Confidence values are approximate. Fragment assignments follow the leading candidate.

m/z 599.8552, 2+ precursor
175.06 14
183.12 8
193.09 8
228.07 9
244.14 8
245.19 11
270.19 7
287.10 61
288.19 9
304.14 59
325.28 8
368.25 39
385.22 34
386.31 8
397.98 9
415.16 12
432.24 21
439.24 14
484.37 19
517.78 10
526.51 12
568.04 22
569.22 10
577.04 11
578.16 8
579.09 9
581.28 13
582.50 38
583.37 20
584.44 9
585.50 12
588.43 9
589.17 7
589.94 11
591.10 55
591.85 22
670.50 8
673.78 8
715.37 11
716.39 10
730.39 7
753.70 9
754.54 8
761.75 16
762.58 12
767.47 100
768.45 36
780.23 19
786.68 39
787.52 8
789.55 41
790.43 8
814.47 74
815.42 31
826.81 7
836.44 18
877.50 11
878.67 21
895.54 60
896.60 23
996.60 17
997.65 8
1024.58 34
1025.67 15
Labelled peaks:
767.47,y7
814.47,b7
287.10,b2-NH3
895.54,y8
304.14,b2
591.10,p-H2O^2
368.25,y3-NH3
768.45,y7 iso1
385.22,y3
1024.58,b9
815.42,b7 iso1
896.60,y8 iso1
432.24,b3
583.37,y5
484.37,y4
996.60,a9
1025.67,b9 iso1
175.06,y1
526.51,y9^2
415.16,b3-NH3
877.50,y8-H2O
715.37,b6
584.44,y5 iso1
288.19,y2
670.50,y6
386.31,y3 iso1
270.19,y2-H2O
Hits:
  FRQPSVVPLR [almost certain]
Mods: none
Elemental formula: C55H91N17O13
Calculated monoisotopic mass: 1197.6982 Da
Error: -2.0 ppm
Intensity explained: 62%
Bond coverage: 9 of 9
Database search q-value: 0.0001
Residues whose order the peaks leave open: none

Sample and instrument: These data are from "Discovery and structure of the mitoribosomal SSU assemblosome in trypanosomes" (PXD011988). The sample comes from Trypanosoma brucei brucei TREU927. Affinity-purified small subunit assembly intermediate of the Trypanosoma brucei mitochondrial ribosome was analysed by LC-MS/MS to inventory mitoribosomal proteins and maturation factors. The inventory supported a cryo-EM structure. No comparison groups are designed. Experimental condition: strain: TREU927; material: affinity-purified mitoribosomal small subunit assembly intermediate. enzyme=trypsin. Tandem mass spectra were obtained on LTQ Orbitrap Elite. Fragment masses are of low resolution, good to about 0.5 m/z.